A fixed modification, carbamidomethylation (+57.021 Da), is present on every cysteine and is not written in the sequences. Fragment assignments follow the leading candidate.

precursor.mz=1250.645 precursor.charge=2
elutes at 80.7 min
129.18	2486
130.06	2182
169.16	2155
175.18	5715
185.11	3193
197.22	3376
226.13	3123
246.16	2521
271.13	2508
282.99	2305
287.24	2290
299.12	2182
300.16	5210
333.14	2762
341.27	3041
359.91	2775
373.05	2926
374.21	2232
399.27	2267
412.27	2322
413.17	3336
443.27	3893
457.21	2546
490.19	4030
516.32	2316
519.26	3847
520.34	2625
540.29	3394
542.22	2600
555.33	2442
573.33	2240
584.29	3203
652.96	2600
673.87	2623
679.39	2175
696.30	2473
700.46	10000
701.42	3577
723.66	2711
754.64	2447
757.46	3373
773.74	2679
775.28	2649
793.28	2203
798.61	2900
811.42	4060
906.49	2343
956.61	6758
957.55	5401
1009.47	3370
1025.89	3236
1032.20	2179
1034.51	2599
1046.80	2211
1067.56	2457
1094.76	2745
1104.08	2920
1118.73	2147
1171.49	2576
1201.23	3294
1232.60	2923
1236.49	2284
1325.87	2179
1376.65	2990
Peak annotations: 169.16: a2; 175.18: y1; 197.22: b2; 287.24: y2-NH3; 443.27: b4; 490.19: y4; 696.30: a7; 700.46: y6; 701.42: y6 iso1; 811.42: b8; 906.49: b9-H2O; 1201.23: y22^2; 1376.65: y12
Shortlist:
#1 VPVFSGHSLSINAEFSQPISVER [strong]
Intensity explained: 26%
Bond coverage: 8 of 22
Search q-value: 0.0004
Source protein: Aspartate-semialdehyde dehydrogenase (asd, A0R5N7)
Position in protein: 251-273
Organism: Mycolicibacterium smegmatis
Precursor neutral mass: 2499.275 Da
Order taken from the database: V3-F4, S5-S8, L9-I11, N12-Q17, P18-I19, S20-E22

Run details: Sampled organism(s): Mycolicibacterium smegmatis. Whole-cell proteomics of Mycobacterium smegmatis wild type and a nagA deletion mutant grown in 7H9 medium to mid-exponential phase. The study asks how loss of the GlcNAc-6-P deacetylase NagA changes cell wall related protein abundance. Conditions of this sample: material: whole cells; medium: Middlebrook 7H9; time: mid-exponential phase (OD600 0.8); genotype: wild type. Digestion was done with trypsin. The mass spectrometer was Orbitrap Fusion. Fragment tolerance: 0.5 m/z.